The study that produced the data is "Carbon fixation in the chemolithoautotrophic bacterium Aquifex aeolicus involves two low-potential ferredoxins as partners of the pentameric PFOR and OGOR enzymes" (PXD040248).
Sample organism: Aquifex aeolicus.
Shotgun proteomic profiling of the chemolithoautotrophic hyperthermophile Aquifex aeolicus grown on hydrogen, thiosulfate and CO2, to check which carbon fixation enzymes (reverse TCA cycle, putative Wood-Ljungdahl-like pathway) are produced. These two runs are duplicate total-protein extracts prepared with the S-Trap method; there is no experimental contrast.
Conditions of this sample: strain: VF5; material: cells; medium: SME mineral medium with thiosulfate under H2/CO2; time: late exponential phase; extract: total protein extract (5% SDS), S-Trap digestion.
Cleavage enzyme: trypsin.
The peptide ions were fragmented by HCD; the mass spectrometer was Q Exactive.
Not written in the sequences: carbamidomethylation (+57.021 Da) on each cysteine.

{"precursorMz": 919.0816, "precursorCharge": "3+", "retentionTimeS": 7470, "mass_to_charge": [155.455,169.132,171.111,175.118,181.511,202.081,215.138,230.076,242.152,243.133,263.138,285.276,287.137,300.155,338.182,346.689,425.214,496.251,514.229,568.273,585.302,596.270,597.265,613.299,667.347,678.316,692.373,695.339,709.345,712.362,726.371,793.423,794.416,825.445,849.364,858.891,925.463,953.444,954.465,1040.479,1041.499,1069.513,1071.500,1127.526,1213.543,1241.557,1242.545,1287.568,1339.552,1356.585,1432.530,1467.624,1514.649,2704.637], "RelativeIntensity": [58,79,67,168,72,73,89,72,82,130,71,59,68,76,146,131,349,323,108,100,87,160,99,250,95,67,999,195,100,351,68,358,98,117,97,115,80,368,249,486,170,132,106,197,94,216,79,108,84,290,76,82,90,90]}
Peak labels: {"y(6)+": 692.37, "y(9)+": 1040.48, "y(8)+": 953.44, "y(7)+": 793.42, "b(7)+": 712.36, "y(3)+": 425.21, "y(4)+": 496.25, "y(12)+": 1356.59, "b(6)+": 613.30, "y(11)+": 1241.56, "y(10)+": 1127.53, "b(7)-NH3+": 695.34, "y(1)+": 175.12, "b(6)-NH3+": 596.27, "y(2)+": 338.18, "b(10)+": 1069.51, "y(6)++": 346.69, "int(IE)": 243.13, "b(8)+": 825.45, "int(IE-CO)": 215.14, "a(6)+": 585.30, "y(12)-NH3+": 1339.55, "y(22)++": 1242.55, "int(NS)": 202.08, "int(DN)": 230.08, "int(GI)": 171.11}
Sequence: VN[Deamidated]GNNLVIEDCGIDNSSCTPVASYR
Estimated confidence: 80%
Could also be: VNGN[Deamidated]NLVIEDCGIDNSSCTPVASYR 10%
Protein match: Pilin (ppdD2, O67425)
Species: Aquifex aeolicus
Neutral mass: 2754.223 Da